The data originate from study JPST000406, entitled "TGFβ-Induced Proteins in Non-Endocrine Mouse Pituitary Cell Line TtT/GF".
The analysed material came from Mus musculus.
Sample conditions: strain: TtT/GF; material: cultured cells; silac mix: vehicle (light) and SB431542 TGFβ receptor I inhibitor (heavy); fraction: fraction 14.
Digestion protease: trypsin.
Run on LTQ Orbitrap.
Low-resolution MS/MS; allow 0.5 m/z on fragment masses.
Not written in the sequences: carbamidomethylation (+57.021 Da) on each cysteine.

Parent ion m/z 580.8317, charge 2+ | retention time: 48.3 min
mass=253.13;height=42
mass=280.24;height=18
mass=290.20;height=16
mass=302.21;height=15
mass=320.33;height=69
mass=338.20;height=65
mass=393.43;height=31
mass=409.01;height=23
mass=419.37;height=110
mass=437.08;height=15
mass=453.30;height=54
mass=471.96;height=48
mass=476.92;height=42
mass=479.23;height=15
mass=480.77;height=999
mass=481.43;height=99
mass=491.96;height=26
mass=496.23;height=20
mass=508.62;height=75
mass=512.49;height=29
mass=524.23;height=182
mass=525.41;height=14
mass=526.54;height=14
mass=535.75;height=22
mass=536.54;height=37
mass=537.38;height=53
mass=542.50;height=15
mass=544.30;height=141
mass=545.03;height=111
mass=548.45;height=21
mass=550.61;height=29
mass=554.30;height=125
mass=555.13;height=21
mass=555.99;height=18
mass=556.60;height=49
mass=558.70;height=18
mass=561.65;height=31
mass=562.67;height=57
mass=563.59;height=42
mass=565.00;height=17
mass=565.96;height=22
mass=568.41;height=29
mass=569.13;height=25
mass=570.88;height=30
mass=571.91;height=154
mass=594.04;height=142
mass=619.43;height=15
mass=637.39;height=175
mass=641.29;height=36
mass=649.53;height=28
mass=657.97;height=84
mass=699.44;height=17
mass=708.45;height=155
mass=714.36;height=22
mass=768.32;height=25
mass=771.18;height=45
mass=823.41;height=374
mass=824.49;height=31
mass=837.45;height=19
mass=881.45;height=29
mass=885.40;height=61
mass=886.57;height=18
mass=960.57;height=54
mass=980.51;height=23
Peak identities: y8(2+) = 480.77 | y7 = 823.41 | b5 or y4 = 524.23 | y5 = 637.39 | y6 = 708.45 | precursor-H2O(2+) = 571.91 | b3 = 338.20 | b4 = 453.30 | y8 = 960.57 | y9(2+) = 537.38 | y7 iso1 = 824.49 | y3 = 393.43 | b8 = 881.45 | b7 = 768.32 | b9 = 980.51 | a5 = 496.23 | y2 = 280.24
Best candidate: SLHDAIMIVR[+6.0201]
Probability: 99%
Modifications: a heavy SILAC label on R10
Error: +0.8 ppm
Bonds covered: 8 of 9
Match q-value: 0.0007
From protein: T-complex protein 1 subunit eta (Cct7, P80313)
Position in protein: 388-397
Neutral mass: 1159.649 Da
Order taken from the database: I6-M7